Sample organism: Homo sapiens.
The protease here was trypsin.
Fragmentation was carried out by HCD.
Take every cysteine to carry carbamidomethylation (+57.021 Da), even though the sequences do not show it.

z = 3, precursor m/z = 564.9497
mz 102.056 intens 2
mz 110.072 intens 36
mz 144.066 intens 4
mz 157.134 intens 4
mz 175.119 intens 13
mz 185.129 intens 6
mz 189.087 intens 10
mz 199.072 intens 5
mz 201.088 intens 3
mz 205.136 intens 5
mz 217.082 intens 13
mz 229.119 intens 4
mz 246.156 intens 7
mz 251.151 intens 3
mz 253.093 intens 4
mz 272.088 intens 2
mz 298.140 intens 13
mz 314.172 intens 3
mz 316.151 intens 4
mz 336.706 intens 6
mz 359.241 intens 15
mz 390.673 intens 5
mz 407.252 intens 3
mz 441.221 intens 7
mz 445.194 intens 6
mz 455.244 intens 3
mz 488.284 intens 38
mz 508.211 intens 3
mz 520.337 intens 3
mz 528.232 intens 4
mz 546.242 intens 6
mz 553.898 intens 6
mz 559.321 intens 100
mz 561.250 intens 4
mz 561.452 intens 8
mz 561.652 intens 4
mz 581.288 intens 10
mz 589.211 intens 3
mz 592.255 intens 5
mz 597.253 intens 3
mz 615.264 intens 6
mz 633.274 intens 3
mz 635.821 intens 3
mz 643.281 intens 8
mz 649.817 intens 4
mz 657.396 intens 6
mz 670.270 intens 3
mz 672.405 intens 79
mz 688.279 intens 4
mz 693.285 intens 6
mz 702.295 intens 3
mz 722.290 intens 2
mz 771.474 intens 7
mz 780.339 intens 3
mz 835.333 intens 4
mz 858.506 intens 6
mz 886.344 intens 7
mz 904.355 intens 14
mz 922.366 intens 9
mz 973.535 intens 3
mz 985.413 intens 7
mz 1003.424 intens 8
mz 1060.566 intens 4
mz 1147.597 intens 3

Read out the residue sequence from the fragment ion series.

The precursor m/z of 564.9497 at charge 3+ translates to a neutral mass of 1691.827 Da.

The y series is read from the C-terminus and starts from water plus a proton (19.018):
y1 175.119: +156.101 = R
y2 246.156: +71.037 = A
y3 359.241: +113.085 = L/I
y4 488.284: +129.043 = E
y5 559.321: +71.037 = A
y6 672.405: +113.084 = L/I
y7 771.474: +99.069 = V
y8 858.506: +87.032 = S
y9 973.535: +115.029 = D
y10 1060.566: +87.031 = S
y11 1147.597: +87.031 = S
How far from the last y ion to MH+? 545.24 = an unread stretch

Beginning at a proton (1.007), read the b ions from the N-terminus:
b2 217.082: +216.075 = a gap that may be D + T, or E + S (this step gives no order)
b3 316.151: +99.069 = V
b4 445.194: +129.043 = E
b5 546.242: +101.048 = T
b6 633.274: +87.032 = S
b8 835.333: +202.059 = a gap that may be A + M, or D + S (this step gives no order)
b9 922.366: +87.033 = S

That gives {216.075}VETSSDSVLAELAR; these steps do not settle the rest. L = Leu or Ile.

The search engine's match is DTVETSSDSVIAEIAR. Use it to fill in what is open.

DT weighs 216.075, for the gap of 216.075.
Calculated mass 1691.821 Da; observed 1691.827 Da.

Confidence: high
Ion assignments: 175.12 [y(1)+], 246.16 [y(2)+], 359.24 [y(3)+], 488.28 [y(4)+], 559.32 [y(5)+], 672.41 [y(6)+], 336.71 [y(6)++], 771.47 [y(7)+], 858.51 [y(8)+], 973.54 [y(9)+], 1060.57 [y(10)+], 1147.60 [y(11)+], 217.08 [b(2)+], 316.15 [b(3)+], 445.19 [b(4)+], 546.24 [b(5)+], 633.27 [b(6)+], 835.33 [b(8)+], 922.37 [b(9)+], 199.07 [b(2)-H2O+], 298.14 [b(3)-H2O+], 528.23 [b(5)-H2O+], 615.26 [b(6)-H2O+], 702.30 [b(7)-H2O+], 904.36 [b(9)-H2O+], 1003.42 [b(10)-H2O+], 189.09 [a(2)+], 157.13 [int. IA-CO], 185.13 [int. IA], 201.09 [int. AE], 229.12 [int. VE], 314.17 [int. IAE], 102.06 [immonium E]